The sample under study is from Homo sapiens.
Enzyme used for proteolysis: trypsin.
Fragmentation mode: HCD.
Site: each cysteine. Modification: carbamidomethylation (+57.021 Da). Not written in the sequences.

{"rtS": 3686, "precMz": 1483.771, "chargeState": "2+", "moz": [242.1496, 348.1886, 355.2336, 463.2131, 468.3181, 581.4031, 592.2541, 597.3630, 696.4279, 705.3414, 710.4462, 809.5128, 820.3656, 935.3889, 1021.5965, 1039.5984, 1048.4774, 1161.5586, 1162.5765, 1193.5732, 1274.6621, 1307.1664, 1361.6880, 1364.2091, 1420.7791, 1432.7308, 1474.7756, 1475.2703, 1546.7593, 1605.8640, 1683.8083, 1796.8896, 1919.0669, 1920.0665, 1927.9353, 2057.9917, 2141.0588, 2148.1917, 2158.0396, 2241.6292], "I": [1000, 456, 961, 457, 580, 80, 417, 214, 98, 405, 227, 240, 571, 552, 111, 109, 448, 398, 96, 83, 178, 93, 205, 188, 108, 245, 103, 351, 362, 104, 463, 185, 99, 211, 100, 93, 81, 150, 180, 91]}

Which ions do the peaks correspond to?
242.1496,b2
355.2336,b3
468.3181,b4
820.3656,y7
935.3889,y8
1683.8083,y15
463.2131,y4
348.1886,y3
1048.4774,y9
592.2541,y5
705.3414,y6
1161.5586,y10
1546.7593,y14
1475.2703,prec-NH3^2
1432.7308,y13
809.5128,b7
710.4462,b6
1920.0665,b17 M+1
1361.6880,y12
1796.8896,y16
2158.0396,y19
1274.6621,y11
1021.5965,b9-H2O
1039.5984,b9
1420.7791,b12
1605.8640,b14
1474.7756,prec-H2O^2
1927.9353,y17
1919.0669,b17
1193.5732,y21^2
581.4031,b5

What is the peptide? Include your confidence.
1. LQIIIEVTEMLHNASLLIDDIEDNSK - confident

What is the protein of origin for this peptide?
Geranylgeranyl pyrophosphate synthase (GGPS1, O95749), residues 46 to 71.

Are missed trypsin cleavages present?
There are none.

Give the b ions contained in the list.
b2, b3, b4, b5, b6, b7, b9, b12, b14 and b17.

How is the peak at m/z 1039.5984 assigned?
For m/z 1039.5984, the assignment is b9: the first 9 residues (LQIIIEVTE), charge 1+.